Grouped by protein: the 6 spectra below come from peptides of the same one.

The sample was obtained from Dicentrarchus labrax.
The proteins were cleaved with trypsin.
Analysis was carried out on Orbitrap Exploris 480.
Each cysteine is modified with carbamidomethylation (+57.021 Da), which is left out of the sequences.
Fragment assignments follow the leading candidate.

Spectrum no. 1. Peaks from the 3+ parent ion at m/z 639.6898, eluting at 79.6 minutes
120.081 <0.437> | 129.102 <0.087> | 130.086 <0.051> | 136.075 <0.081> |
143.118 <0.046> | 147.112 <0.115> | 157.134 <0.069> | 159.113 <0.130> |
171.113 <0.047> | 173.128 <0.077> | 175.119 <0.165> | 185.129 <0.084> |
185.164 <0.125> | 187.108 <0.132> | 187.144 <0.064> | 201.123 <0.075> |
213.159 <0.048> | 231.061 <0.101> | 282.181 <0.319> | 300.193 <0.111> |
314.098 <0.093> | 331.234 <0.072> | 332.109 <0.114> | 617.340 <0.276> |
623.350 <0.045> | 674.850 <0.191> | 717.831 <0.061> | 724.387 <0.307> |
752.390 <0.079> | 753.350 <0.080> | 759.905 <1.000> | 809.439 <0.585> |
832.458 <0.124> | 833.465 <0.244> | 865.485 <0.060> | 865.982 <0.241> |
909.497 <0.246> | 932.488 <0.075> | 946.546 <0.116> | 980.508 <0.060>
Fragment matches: y1 175.119; y10²⁺ 617.340; y11²⁺ 674.850; y12²⁺ 724.387; y13²⁺ 759.905; y14²⁺ 809.439; y15²⁺ 865.982; y16²⁺ 909.497; b2 187.108; b3 300.193; y7-NH3 932.488; b3-H2O 282.181; a2 159.113; int. VA-CO 143.118; int. VA 171.113; int. SL-CO 173.128; int. LV-CO 185.164; int. SL 201.123; int. LV 213.159; immonium Y 136.075
Interpretation: VSLVAVDNAVYLLNRDR (confidence 99%)

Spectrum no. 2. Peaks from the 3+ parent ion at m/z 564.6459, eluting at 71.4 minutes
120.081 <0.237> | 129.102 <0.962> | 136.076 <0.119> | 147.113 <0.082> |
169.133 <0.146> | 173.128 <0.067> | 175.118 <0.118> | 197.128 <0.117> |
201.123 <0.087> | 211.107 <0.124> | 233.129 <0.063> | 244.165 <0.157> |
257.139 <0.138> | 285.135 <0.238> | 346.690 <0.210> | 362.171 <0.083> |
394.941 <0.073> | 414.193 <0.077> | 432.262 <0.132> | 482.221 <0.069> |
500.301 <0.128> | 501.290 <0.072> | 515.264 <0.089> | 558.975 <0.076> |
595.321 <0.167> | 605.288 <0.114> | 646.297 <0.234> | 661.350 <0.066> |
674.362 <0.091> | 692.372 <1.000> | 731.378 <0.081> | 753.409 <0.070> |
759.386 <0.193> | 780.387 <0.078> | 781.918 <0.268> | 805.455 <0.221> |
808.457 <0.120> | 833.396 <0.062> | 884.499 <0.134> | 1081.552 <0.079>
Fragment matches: y1 175.118; y4 432.262; y5 595.321; y6 692.372; y6²⁺ 346.690; y7 805.455; b2 285.135; b5 646.297; b6 759.386; b11²⁺ 674.362; b3-H2O 414.193; a2 257.139; precursor-NH3³⁺ 558.975; int. FVD 362.171; immonium F 120.081; immonium Y 136.076
Interpretation: HFFVDLKLPYSVAR (confidence 99%)

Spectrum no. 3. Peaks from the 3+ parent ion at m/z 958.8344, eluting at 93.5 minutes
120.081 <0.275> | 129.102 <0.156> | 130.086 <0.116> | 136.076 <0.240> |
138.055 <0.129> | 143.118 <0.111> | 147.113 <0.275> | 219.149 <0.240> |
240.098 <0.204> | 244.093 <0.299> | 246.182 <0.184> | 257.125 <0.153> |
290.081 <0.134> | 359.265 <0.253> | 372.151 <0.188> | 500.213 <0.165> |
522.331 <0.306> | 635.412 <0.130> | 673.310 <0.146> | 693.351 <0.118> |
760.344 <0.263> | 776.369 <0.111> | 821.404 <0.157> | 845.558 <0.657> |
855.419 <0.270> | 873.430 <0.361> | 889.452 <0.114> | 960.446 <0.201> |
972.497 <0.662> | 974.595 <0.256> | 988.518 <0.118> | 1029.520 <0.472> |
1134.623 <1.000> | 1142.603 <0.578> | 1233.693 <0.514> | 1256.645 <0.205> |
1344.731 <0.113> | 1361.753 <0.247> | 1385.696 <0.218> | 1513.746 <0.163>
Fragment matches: y1 147.113; y2 246.182; y3 359.265; y4 522.331; y5 635.412; y7 845.558; y8 974.595; y9 1134.623; y10 1233.693; y11 1361.753; b6 673.310; b7 760.344; b8 873.430; b9 972.497; b10 1029.520; b11 1142.603; b12 1256.645; b13 1385.696; b13²⁺ 693.351; b14 1513.746; b15²⁺ 821.404; y1-H2O 129.102; y1-NH3 130.086; y11-NH3 1344.731; b8-H2O 855.419; a2 219.149; int. NE 244.093; int. QQ 257.125; int. CE 290.081; int. NEQ 372.151; int. NEQQ 500.213; immonium F 120.081; immonium Y 136.076
Interpretation: VFSMAHSIVGINEQQVCEPLLYLVK (confidence 99%)

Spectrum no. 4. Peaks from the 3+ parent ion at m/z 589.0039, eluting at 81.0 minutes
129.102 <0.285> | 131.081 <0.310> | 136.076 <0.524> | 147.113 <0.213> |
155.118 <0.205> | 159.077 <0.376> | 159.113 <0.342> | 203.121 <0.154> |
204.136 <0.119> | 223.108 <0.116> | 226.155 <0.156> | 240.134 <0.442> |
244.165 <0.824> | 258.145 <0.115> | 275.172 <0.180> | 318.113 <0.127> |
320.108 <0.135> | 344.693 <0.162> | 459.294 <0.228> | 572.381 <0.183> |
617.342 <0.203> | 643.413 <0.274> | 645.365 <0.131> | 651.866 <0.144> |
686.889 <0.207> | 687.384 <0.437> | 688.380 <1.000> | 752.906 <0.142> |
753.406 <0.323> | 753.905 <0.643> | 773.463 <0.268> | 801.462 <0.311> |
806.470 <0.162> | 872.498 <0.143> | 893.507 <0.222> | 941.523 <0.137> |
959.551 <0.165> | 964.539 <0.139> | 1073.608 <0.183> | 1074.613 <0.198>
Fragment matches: y1 147.113; y2 204.136; y3 275.172; y5 459.294; y6 572.381; y7 643.413; y8 806.470; y9 893.507; y10 964.539; b5 617.342; b6 688.380; b6²⁺ 344.693; b7 801.462; b8 872.498; y1-H2O 129.102; y3-NH3 258.145; b9-H2O 941.523; a7 773.463; int. AS-CO 131.081; int. AS 159.077; int. PYTVAI 645.365; immonium Y 136.076
Interpretation: RPYTVAIASYALALAGK (confidence 99%)

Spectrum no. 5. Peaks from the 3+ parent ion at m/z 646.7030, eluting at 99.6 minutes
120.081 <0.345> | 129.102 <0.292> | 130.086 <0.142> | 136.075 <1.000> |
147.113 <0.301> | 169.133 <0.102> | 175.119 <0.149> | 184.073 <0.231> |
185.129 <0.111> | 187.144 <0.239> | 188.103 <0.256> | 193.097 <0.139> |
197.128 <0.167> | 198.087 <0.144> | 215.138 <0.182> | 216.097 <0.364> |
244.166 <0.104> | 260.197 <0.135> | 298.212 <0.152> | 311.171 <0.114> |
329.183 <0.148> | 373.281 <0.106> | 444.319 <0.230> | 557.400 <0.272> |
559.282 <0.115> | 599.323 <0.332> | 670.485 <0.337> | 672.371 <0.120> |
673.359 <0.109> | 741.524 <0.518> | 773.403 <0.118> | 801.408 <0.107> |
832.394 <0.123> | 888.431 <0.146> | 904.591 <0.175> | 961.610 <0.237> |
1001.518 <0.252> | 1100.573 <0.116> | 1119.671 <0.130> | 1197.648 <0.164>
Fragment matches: y1 147.113; y2 260.197; y3 373.281; y3²⁺ 187.144; y4 444.319; y5 557.400; y6 670.485; y7 741.524; y8 904.591; y9 961.610; y11 1119.671; b2 216.097; b3 329.183; y1-H2O 129.102; y1-NH3 130.086; b2-H2O 198.087; b3-H2O 311.171; b5-H2O 559.282; b6-H2O 672.371; b6-NH3 673.359; b7-H2O 801.408; a2 188.103; int. AL 185.129; int. TL-H2O 197.128; int. TL 215.138; int. ALL 298.212; immonium F 120.081; immonium Y 136.075
Interpretation: NTLFTLEGTGYALLALIK (confidence 99%)

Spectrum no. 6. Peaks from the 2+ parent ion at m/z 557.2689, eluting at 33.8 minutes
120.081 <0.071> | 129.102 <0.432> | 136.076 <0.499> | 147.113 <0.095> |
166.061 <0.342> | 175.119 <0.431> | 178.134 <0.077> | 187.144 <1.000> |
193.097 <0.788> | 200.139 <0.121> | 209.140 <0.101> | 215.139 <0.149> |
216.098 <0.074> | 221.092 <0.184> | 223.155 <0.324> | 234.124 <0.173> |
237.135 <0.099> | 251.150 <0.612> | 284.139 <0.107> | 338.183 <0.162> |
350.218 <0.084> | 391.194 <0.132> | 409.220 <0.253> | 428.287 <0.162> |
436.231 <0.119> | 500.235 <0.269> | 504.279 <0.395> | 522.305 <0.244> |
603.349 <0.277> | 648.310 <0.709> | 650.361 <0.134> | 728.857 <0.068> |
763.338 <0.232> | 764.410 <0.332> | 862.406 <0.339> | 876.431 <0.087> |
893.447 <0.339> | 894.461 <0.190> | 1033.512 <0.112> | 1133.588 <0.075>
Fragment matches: y1 175.119; y2 338.183; y3 409.220; y4 522.305; y5 650.361; y6 764.410; y7 893.447; b2 221.092; y7-NH3 876.431; a2 193.097; immonium Y 136.076
Interpretation: GYENQLAYR (confidence 99%)

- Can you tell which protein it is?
  Complement component c3b, tandem duplicate 1 (LOC127354096, A0A8C4GSL5).